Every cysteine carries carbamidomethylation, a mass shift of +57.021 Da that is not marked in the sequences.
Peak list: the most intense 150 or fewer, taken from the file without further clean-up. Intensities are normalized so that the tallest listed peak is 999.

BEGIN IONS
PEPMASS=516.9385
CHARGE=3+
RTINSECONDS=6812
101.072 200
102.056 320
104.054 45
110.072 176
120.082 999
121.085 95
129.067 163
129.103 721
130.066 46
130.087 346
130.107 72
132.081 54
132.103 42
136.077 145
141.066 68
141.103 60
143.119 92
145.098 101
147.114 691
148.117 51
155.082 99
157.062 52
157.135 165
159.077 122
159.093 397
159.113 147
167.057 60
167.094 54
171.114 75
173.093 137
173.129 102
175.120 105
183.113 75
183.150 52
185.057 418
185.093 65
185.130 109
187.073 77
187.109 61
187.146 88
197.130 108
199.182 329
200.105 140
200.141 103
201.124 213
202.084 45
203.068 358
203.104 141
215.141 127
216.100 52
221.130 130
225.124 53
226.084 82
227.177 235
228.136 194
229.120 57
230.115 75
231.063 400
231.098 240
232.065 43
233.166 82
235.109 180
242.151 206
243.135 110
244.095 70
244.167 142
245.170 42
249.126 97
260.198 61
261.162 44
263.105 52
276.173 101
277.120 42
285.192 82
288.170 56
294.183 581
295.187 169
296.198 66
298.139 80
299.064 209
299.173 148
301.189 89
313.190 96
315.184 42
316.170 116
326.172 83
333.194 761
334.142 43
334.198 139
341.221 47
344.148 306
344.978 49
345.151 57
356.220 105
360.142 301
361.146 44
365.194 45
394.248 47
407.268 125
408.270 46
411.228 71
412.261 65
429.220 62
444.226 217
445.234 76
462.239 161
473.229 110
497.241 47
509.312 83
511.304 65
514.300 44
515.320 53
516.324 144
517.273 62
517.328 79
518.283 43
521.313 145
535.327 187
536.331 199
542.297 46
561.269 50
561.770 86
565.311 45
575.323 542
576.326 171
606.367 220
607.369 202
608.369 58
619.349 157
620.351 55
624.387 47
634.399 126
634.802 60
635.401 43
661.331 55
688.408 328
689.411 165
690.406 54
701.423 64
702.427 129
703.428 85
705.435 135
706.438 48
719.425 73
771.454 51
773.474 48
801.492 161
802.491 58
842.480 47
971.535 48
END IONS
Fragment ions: 147.114 (y1 +K) | 294.183 (y2 +F) | 407.268 (y3 +L) | 521.313 (y4 +N) | 261.162 (y4(2+)) | 634.399 (y5 +I) | 705.435 (y6 +A) | 231.098 (b2 +TE) | 360.142 (b3 +E) | 473.229 (b4 +L) | 129.103 (y1-H2O) | 130.087 (y1-NH3) | 276.173 (y2-H2O) | 688.408 (y6-NH3) | 203.104 (a2) | 445.234 (a4) | 299.173 (int. AIN) | 341.221 (int. INL) | 412.261 (int. AINL) | 101.072 (immonium Q) | 102.056 (immonium E) | 120.082 (immonium F) | 121.085 (immonium F M+1) | 130.107 (y1-H2O M+1) | 148.117 (y1 M+1) | 295.187 (y2 M+1) | 361.146 (b3 M+1) | 408.270 (y3 M+1) | 635.401 (y5 M+1) | 689.411 (y6-NH3 M+1) | 706.438 (y6 M+1)
Candidate peptides:
- TEELQNEAINLFK	99%
Elemental formula: C68H109N17O24
Precursor error: +6.8 ppm
Backbone bonds with an ion: 9 of 12
Protein match: Heat shock protein SSC1, mitochondrial (SSC1, P83784)
Residues: 618-630
Organism: Candida albicans

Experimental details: Taxonomy: Candida albicans. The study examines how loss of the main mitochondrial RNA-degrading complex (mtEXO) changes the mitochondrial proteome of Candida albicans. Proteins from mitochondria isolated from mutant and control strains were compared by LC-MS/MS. The sample: material: isolated mitochondria; extract: FASP trypsin digest. Peptides were produced with trypsin as the protease. Instrument: LTQ Orbitrap Elite, HCD.